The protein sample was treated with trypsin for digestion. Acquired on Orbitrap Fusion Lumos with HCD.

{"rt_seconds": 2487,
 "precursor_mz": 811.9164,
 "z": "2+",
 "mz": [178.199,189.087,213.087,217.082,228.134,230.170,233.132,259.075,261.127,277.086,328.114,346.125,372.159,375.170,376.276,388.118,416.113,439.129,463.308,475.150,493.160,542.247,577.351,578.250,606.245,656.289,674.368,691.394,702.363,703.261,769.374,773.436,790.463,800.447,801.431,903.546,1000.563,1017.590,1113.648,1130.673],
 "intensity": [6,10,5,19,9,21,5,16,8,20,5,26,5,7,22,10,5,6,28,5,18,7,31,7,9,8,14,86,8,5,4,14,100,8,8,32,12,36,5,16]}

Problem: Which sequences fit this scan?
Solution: SEEM[Oxidation]LNIVNNSK[TMT6plex] - 99%

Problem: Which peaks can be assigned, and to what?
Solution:
189.087: a_2
217.082: b_2
228.134: LN internal
230.170: cleaved tag
233.132: M[Oxidation]L-CO internal
259.075: EM[Oxidation]-H2O internal
261.127: M[Oxidation]L internal
277.086: EM[Oxidation] internal
328.114: b_3-H2O
346.125: b_3
375.170: M[Oxidation]LN internal
376.276: y_1
463.308: y_2
475.150: b_4-H2O
493.160: b_4
542.247: b_5-CH4SO
577.351: y_3
578.250: a_5
606.245: b_5
656.289: b_6-CH4SO
674.368: y_4-NH3
691.394: y_4
703.261: b_6-NH3
769.374: b_7-CH4SO
773.436: y_5-NH3
790.463: y_5
903.546: y_6
1000.563: y_7-NH3
1017.590: y_7
1113.648: y_8-NH3
1130.673: y_8

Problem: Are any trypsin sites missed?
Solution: No, none.

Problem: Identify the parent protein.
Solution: Cytochrome P450 1A2 (Cyp1a2, P00186), residues 212 to 223.

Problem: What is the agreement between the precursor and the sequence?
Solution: With a calculated m/z of 811.9165, the error comes to -0.1 ppm.